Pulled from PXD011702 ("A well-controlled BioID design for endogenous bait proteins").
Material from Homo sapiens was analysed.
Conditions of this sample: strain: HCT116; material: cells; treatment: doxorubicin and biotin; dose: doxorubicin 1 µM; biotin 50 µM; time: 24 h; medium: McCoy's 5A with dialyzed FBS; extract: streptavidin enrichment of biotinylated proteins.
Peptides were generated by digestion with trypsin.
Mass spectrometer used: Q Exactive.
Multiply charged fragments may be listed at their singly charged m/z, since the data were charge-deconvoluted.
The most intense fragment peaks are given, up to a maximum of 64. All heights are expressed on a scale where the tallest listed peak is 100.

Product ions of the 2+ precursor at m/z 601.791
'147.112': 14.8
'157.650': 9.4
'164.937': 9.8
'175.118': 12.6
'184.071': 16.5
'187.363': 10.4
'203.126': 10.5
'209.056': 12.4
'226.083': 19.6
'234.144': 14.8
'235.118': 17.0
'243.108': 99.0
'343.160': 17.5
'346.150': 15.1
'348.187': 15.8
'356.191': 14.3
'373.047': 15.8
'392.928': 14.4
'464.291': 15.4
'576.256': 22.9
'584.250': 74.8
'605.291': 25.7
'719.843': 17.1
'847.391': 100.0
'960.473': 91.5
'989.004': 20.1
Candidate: NQLNQEQNSK
Match confidence: confident
Could also be: none close
PTMs: none | Matched intensity: 56% | Bond coverage: 6 of 9 | From protein: Apoptosis-stimulating of p53 protein 1 (PPP1R13B, Q96KQ4) | Residues: 279-288 | Precursor neutral mass: 1201.567 Da | Residues the ladder does not order: N1-Q2, N4-Q5, E6-Q7
Matched peaks:
'147.112': 14.8 y1
'157.650': 9.4 unknown
'164.937': 9.8 unknown
'175.118': 12.6 unknown
'184.071': 16.5 unknown
'187.363': 10.4 unknown
'203.126': 10.5 unknown
'209.056': 12.4 unknown
'226.083': 19.6 b2-NH3
'234.144': 14.8 y2
'235.118': 17.0 unknown
'243.108': 99.0 b2
'343.160': 17.5 unknown
'346.150': 15.1 unknown
'348.187': 15.8 y3
'356.191': 14.3 b3
'373.047': 15.8 unknown
'392.928': 14.4 unknown
'464.291': 15.4 unknown
'576.256': 22.9 unknown
'584.250': 74.8 unknown
'605.291': 25.7 y5
'719.843': 17.1 unknown
'847.391': 100.0 y7
'960.473': 91.5 y8
'989.004': 20.1 unknown